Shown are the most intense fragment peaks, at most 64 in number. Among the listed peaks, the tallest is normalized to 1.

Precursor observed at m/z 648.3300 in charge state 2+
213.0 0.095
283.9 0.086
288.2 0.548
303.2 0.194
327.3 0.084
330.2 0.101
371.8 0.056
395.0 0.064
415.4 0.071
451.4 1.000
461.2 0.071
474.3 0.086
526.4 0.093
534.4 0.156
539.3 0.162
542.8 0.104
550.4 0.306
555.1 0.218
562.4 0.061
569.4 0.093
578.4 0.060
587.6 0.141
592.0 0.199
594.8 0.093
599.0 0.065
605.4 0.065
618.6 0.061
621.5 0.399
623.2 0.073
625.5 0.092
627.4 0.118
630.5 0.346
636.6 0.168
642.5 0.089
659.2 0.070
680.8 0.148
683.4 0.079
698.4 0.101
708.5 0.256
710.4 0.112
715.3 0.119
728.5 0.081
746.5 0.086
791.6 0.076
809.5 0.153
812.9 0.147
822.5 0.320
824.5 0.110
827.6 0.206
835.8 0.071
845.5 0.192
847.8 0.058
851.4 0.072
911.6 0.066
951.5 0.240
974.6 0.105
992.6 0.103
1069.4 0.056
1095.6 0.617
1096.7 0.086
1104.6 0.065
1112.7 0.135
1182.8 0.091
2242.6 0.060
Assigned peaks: b4-H2O at 327.3; y3 at 451.4; b5 at 474.3; y10-H2O^2+ at 539.3; y4 at 550.4; y11^2+ at 592.0; y5 at 621.5; y6 at 708.5; b8-H2O at 728.5; b8 at 746.5; y7 at 822.5; b9-H2O at 827.6; b9 at 845.5; y8 at 951.5; b10-H2O at 974.6; b10 at 992.6; y10 at 1095.6; y10 isotope at 1096.7; b11-NH3 at 1104.6; y11 at 1182.8
Putative peptide: ISGSENSAVFER
Probability: 0.99
PTMs: none
Molecular formula: C54H86N16O21
Calculated monoisotopic mass: 1294.6153 Da
Mass error: +23.2 ppm
Explained intensity: 48%
Protein: 30S ribosomal protein S1 (rpsA2, A0A975BEY9)
Location: 412-423
Organism: Desulfonema limicola
Observed mass: 1294.645 Da
Residues whose order the peaks leave open: G3-S4, E11-R12

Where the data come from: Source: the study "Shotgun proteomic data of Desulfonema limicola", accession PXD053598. Source species: Desulfonema limicola str. Jadebusen. Proteins were subjected to digestion with trypsin. The instrument in this experiment was Bruker Daltonics amaZon series. The fragment scans are low resolution (about ±0.5 m/z).